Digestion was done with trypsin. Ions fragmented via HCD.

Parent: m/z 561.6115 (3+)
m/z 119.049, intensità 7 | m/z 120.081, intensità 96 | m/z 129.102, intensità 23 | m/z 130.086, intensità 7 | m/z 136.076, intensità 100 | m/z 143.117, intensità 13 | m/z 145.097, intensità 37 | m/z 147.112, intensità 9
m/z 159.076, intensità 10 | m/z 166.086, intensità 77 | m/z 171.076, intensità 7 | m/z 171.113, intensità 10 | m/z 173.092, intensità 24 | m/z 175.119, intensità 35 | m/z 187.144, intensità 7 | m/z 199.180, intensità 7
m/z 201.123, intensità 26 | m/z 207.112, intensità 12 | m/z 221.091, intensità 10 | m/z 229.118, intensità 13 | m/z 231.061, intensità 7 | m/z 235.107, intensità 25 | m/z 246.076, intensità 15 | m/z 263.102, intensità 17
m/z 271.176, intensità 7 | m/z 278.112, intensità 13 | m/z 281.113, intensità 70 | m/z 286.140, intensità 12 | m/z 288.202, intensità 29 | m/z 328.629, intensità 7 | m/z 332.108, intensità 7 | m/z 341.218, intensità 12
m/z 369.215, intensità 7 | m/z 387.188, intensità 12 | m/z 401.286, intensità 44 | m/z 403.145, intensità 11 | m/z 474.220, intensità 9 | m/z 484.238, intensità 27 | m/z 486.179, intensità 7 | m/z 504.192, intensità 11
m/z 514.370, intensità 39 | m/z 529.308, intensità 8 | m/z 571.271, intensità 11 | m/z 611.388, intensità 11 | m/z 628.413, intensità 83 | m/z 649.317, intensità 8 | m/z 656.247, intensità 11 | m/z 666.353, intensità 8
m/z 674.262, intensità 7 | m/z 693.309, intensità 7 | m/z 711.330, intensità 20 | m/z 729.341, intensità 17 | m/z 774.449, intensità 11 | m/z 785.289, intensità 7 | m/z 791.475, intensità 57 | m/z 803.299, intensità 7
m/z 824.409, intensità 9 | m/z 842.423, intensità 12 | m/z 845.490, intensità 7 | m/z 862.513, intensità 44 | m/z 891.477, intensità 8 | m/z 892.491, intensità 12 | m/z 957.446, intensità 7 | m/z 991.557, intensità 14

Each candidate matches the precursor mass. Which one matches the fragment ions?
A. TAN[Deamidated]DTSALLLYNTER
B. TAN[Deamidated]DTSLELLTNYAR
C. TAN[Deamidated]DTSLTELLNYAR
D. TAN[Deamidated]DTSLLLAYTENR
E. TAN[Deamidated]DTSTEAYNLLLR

E, namely TAN[Deamidated]DTSTEAYNLLLR.

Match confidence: 0.99
Peaks accounted for: 136.076 (Imm-Y), 145.097 (a2), 173.092 (b2), 175.119 (y1), 207.112 (AY-CO internal), 231.061 (N[Deamidated]D internal), 235.107 (AY internal), 271.176 (y2-NH3), 278.112 (YN internal), 288.202 (y2), 332.108 (N[Deamidated]DT internal), 341.218 (NLL internal), 401.286 (y3), 403.145 (b4), 486.179 (b5-H2O), 504.192 (b5), 514.370 (y4), 611.388 (y5-NH3), 628.413 (y5), 674.262 (b7-H2O), 774.449 (y6-NH3), 791.475 (y6), 803.299 (b8-H2O), 845.490 (y7-NH3), 862.513 (y7), 991.557 (y8)